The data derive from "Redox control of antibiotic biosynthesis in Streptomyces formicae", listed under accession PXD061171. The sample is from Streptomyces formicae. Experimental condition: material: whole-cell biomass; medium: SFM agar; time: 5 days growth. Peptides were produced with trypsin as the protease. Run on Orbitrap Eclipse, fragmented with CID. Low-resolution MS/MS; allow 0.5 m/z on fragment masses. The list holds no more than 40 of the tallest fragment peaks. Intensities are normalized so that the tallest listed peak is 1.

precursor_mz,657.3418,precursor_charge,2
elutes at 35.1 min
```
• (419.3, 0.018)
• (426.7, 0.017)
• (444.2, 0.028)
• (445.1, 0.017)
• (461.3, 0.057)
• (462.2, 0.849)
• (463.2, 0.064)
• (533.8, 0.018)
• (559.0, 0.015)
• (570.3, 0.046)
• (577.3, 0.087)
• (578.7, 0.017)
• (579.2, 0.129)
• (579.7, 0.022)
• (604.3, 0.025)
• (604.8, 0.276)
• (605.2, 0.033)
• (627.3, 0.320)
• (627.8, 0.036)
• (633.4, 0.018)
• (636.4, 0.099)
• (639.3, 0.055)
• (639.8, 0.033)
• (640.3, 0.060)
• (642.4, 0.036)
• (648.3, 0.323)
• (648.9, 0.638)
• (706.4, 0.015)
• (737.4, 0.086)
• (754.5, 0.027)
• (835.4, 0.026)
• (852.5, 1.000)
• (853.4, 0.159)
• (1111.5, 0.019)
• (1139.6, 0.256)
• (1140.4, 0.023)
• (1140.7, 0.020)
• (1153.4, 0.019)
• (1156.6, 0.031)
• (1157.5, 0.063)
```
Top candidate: (tmtpro)-RFEDASER
Conf.: 99%
Molecular formula: C49[13C]7H89N15[15N]2O19
Mass error: -0.4 ppm
Share of listed intensity explained: 59%
Bond coverage: 4 of 7
Source protein: Desferrioxamine E transporter (KY5_2920, A0A291Q8Q3)
Position in protein: 207-214
Species: Streptomyces formicae
Measured neutral mass: 1312.669 Da
Matched peaks:
```
• (419.3, 0.018) = ?
• (426.7, 0.017) = ?
• (444.2, 0.028) = y(4)-H2O
• (445.1, 0.017) = ?
• (461.3, 0.057) = b(1)
• (462.2, 0.849) = y(4)
• (463.2, 0.064) = y(4) iso1
• (533.8, 0.018) = ?
• (559.0, 0.015) = ?
• (570.3, 0.046) = b(7)++
• (577.3, 0.087) = y(5)
• (578.7, 0.017) = ?
• (579.2, 0.129) = ?
• (579.7, 0.022) = ?
• (604.3, 0.025) = ?
• (604.8, 0.276) = ?
• (605.2, 0.033) = ?
• (627.3, 0.320) = ?
• (627.8, 0.036) = ?
• (633.4, 0.018) = ?
• (636.4, 0.099) = ?
• (639.3, 0.055) = ?
• (639.8, 0.033) = ?
• (640.3, 0.060) = ?
• (642.4, 0.036) = ?
• (648.3, 0.323) = p-H2O++
• (648.9, 0.638) = ?
• (706.4, 0.015) = ?
• (737.4, 0.086) = b(3)
• (754.5, 0.027) = ?
• (835.4, 0.026) = ?
• (852.5, 1.000) = b(4)
• (853.4, 0.159) = y(7)
• (1111.5, 0.019) = ?
• (1139.6, 0.256) = b(7)
• (1140.4, 0.023) = b(7) iso1
• (1140.7, 0.020) = ?
• (1153.4, 0.019) = ?
• (1156.6, 0.031) = ?
• (1157.5, 0.063) = ?
```